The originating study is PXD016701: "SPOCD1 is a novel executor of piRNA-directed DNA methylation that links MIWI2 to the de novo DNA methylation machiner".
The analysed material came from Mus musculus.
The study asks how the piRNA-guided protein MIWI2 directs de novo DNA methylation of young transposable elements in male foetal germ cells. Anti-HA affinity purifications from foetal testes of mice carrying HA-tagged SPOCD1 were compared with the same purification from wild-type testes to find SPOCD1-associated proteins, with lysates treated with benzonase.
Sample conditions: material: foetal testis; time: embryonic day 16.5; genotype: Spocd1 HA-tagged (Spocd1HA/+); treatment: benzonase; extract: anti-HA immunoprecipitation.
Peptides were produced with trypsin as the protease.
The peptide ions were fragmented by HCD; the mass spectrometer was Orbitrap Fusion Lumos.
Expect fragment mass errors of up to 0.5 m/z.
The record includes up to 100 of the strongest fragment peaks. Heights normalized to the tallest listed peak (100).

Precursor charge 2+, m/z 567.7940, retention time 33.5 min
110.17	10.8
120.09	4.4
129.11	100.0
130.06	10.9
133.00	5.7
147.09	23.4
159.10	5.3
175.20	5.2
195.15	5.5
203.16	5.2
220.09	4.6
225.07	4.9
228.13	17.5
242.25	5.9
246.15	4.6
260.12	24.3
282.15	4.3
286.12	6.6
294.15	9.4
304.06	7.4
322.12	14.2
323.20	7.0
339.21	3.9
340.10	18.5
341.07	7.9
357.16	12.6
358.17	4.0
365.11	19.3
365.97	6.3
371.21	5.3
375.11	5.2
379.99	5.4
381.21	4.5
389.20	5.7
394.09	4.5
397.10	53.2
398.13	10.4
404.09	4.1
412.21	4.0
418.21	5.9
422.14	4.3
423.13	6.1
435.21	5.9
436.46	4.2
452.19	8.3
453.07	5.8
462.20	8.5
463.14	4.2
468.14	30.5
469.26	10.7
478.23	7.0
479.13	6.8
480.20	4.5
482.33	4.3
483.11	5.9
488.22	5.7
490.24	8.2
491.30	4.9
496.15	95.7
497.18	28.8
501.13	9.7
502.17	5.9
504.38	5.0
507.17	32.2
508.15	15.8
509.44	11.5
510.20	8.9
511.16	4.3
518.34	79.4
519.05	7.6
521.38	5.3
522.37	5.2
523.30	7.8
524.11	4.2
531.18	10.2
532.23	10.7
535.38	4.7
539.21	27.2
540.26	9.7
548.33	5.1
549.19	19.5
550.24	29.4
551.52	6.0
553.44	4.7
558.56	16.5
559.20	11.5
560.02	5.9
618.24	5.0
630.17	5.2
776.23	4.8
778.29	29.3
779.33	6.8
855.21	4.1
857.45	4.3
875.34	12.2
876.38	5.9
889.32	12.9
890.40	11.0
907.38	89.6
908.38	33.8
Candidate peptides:
* VKEC[+57.0215]QTELK, near certain, 99%
Modified residues: carbamidomethylation on C4 | Formula: C47H83N13O17S | Precursor mass error: -1.4 ppm | Protein match: DNA repair protein RAD50 (Rad50, P70388) | Protein positions: 203-211 | Taxon: Mus musculus | Observed mass: 1133.573 Da
Fragment matches: 129.11 -> y1-H2O, 147.09 -> y1, 228.13 -> b2, 260.12 -> y2, 339.21 -> b3-H2O, 340.10 -> b3-NH3, 357.16 -> b3, 358.17 -> b3 isotope, 371.21 -> y3-H2O, 389.20 -> y3, 490.24 -> y4, 518.34 -> y8++, 618.24 -> y5, 778.29 -> y6, 779.33 -> y6 isotope, 875.34 -> b7, 876.38 -> b7 isotope, 889.32 -> y7-H2O, 907.38 -> y7, 908.38 -> y7 isotope